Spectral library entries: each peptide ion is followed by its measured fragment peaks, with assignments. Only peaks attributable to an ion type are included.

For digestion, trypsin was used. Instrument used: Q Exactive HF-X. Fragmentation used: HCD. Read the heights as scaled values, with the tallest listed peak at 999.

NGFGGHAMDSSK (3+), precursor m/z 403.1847
peak 110.073 / 146 <imm. H>
peak 120.082 / 416 <imm. F>
peak 129.104 / 165 <y1-H2O>
peak 130.088 / 94 <y1-NH3>
peak 144.079 / 76 <a2>
peak 147.115 / 141 <y1>
peak 172.074 / 98 <b2>
peak 177.105 / 92 <GF-CO internal>
peak 195.090 / 25 <GH internal>
peak 205.099 / 30 <GF internal>
peak 209.106 / 23 <HA internal>
peak 216.137 / 22 <y2-H2O>
peak 234.148 / 71 <y2>
peak 252.112 / 127 <GGH internal>
peak 276.623 / 22 <b6-H2O++>
peak 319.144 / 27 <b3>
peak 321.181 / 198 <y3>
peak 323.150 / 69 <GGHA internal>
peak 388.179 / 247 <y7++>
peak 416.690 / 92 <y8++>
peak 445.201 / 999 <y9++>
peak 455.180 / 22 <HAMD internal>
peak 518.737 / 90 <y10++>
peak 547.245 / 113 <y11++>
peak 552.237 / 32 <b6-H2O>
peak 567.252 / 133 <y5>
peak 638.290 / 255 <y6>
peak 775.348 / 30 <y7>
peak 889.398 / 46 <y9>
ID confidence: 0.90

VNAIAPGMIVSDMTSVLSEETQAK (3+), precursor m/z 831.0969
peak 104.055 / 227 <imm. M>
peak 129.104 / 154 <y1-H2O>
peak 147.115 / 288 <y1>
peak 214.122 / 336 <b2>
peak 285.160 / 917 <b3>
peak 299.174 / 232 <NAI internal>
peak 370.212 / 322 <NAIA internal>
peak 398.246 / 289 <b4>
peak 447.260 / 230 <y4>
peak 469.282 / 375 <b5>
peak 576.307 / 243 <y5>
peak 705.350 / 228 <y6>
peak 754.396 / 199 <b8>
peak 792.383 / 999 <y7>
peak 905.469 / 849 <y8>
peak 1003.475 / 129 <y19-NH3++>
peak 1004.526 / 173 <y9>
peak 1012.001 / 160 <y19++>
peak 1012.498 / 249 <y19++ isotope>
peak 1091.562 / 282 <y10>
peak 1192.634 / 237 <y11>
ID confidence: 0.99

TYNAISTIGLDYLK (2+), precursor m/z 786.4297
peak 129.104 / 34 <y1-H2O>
peak 130.088 / 32 <y1-NH3>
peak 136.077 / 111 <imm. Y>
peak 147.114 / 79 <y1>
peak 158.094 / 100 <NA-CO internal>
peak 186.090 / 185 <NA internal>
peak 237.126 / 949 <a2>
peak 260.200 / 58 <y2>
peak 265.121 / 406 <b2>
peak 278.117 / 85 <YN internal>
peak 299.175 / 125 <NAI internal>
peak 349.154 / 73 <YNA internal>
peak 351.170 / 35 <a3>
peak 361.155 / 32 <b3-H2O>
peak 379.166 / 457 <b3>
peak 392.189 / 22 <LDY internal>
peak 399.229 / 28 <IGLD internal>
peak 422.209 / 87 <a4>
peak 423.266 / 148 <y3>
peak 432.193 / 91 <b4-H2O>
peak 433.178 / 34 <b4-NH3>
peak 449.208 / 30 <GLDY internal>
peak 450.204 / 526 <b4>
peak 535.293 / 54 <a5>
peak 538.294 / 134 <y4>
peak 545.278 / 45 <b5-H2O>
peak 546.266 / 40 <b5-NH3>
peak 563.289 / 79 <b5>
peak 651.380 / 45 <y5>
peak 708.401 / 383 <y6>
peak 733.363 / 23 <b7-H2O>
peak 821.488 / 161 <y7>
peak 922.534 / 211 <y8>
peak 991.555 / 41 <y9-H2O>
peak 1009.568 / 999 <y9>
peak 1122.654 / 366 <y10>
peak 1193.692 / 171 <y11>
peak 1290.709 / 26 <y12-NH3>
peak 1307.736 / 266 <y12>
ID confidence: 0.99

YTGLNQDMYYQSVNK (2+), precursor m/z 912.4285
peak 129.104 / 240 <y1-H2O>
peak 130.088 / 75 <y1-NH3>
peak 136.078 / 619 <imm. Y>
peak 143.120 / 159 <GL-CO internal>
peak 147.115 / 242 <y1>
peak 171.115 / 102 <GL internal>
peak 228.138 / 63 <LN internal>
peak 237.126 / 533 <a2>
peak 243.113 / 167 <NQ internal>
peak 244.133 / 128 <y2-NH3>
peak 247.111 / 205 <b2-H2O>
peak 261.159 / 862 <y2>
peak 265.122 / 420 <b2>
peak 272.164 / 114 <TGL internal>
peak 285.160 / 109 <GLN internal>
peak 304.133 / 999 <b3-H2O>
peak 322.144 / 523 <b3>
peak 358.140 / 132 <NQD internal>
peak 360.228 / 269 <y3>
peak 386.208 / 110 <TGLN internal>
peak 407.234 / 530 <a4>
peak 435.230 / 149 <b4>
peak 447.262 / 835 <y4>
peak 532.248 / 138 <b5-NH3>
peak 549.274 / 165 <b5>
peak 557.312 / 68 <y5-H2O>
peak 558.297 / 163 <y5-NH3>
peak 575.323 / 476 <y5>
peak 660.308 / 137 <b6-NH3>
peak 677.341 / 86 <b6>
peak 721.367 / 65 <y6-NH3>
peak 738.389 / 797 <y6>
peak 775.332 / 140 <b7-NH3>
peak 792.359 / 88 <b7>
peak 830.899 / 64 <y14++>
peak 901.453 / 664 <y7>
peak 903.427 / 106 <precursor-H2O++>
peak 906.381 / 80 <b8-NH3>
peak 1032.496 / 538 <y8>
peak 1147.523 / 854 <y9>
peak 1258.555 / 209 <y10-NH3>
peak 1275.583 / 448 <y10>
peak 1372.599 / 120 <y11-NH3>
peak 1389.629 / 741 <y11>
peak 1559.732 / 236 <y13>
ID confidence: 0.99